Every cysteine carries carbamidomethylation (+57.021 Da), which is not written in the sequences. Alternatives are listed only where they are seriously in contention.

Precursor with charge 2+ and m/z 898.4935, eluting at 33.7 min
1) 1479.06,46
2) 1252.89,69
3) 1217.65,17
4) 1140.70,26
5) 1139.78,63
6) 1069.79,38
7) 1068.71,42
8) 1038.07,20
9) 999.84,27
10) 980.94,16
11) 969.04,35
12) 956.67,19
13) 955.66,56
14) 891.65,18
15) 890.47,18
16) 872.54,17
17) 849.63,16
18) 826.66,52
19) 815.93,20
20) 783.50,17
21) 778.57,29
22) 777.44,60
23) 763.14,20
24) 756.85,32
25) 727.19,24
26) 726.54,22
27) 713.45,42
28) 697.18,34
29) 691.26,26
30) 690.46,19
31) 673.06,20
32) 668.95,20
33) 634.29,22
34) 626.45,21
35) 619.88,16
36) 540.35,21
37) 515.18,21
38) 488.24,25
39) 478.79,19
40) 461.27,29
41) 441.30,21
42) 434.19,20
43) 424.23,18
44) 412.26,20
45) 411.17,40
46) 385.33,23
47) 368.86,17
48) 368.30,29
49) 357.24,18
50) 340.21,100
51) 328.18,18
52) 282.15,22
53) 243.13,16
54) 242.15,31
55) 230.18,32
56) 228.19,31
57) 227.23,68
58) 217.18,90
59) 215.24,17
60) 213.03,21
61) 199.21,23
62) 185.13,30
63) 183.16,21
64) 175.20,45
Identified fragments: 175.20 = y1, 199.21 = b2-H2O, 217.18 = b2, 368.30 = y3-NH3, 385.33 = y3, 626.45 = y5, 713.45 = y6, 826.66 = y7, 955.66 = y8, 956.67 = y8+i, 1068.71 = y9, 1139.78 = y10, 1140.70 = y10+i, 1252.89 = y11, 1479.06 = y13
Suggested sequence: SETPEIAIELSLQPLR
P(correct): 99%
Formula: C79H134N20O27 | Precursor error: -0.2 ppm | Intensity explained: 33% | Bonds covered: 11 of 15 | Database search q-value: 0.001 | From protein: Uroporphyrinogen decarboxylase (CHLRE_02g073700v5, A8I9S9) | Position in protein: 84-99 | Taxon: Chlamydomonas reinhardtii | Precursor neutral mass: 1794.972 Da

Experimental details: Sample organism: Chlamydomonas reinhardtii. Cryo-ground cells, digitonin solubilization, anti-FLAG magnetic bead pull-down with 3xFLAG peptide elution, short SDS-PAGE, in-gel trypsin digestion; nanoLC C18 30-min gradient, Orbitrap Fusion Lumos DDA positive mode, HCD ion-trap MS2. Digestion was done with trypsin. Mass spectrometer: Orbitrap Fusion Lumos. Fragment m/z values are accurate only to about 0.5.